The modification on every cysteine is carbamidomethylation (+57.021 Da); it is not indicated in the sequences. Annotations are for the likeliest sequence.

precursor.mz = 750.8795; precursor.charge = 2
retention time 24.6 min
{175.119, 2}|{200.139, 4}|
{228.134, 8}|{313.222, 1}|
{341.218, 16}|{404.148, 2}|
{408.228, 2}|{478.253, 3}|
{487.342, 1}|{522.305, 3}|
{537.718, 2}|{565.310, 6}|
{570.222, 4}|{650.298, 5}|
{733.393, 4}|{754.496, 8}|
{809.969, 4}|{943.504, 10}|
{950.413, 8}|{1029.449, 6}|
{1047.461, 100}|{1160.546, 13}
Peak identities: y4+ at 478.253; y6+ at 650.298; y10+ at 950.413; y11+ at 1047.461; y12+ at 1160.546; b2+ at 228.134; b3+ at 341.218; y11-H2O+ at 1029.449; a2+ at 200.139; a3+ at 313.222
Best candidate: NLILPGGGEGDTTEK
How sure: strong, 90%
Runners-up: none
Molecular formula: C63H105N17O25
Mass error: -1.5 ppm
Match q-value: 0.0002
Source protein: SAM-dependent MTase RsmB/NOP-type domain-containing protein (CHLRE_03g179860v5, A0A2K3DXQ0)
Residues: 771-785
Observed mass: 1499.744 Da

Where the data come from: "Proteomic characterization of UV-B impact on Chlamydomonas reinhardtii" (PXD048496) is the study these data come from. Sample from Chlamydomonas reinhardtii. The sample: material: cells, membrane-enriched pellet; treatment: UV-B; time: 16 h; medium: High Salt Medium. Enzyme: trypsin. Data were collected on Q Exactive HF.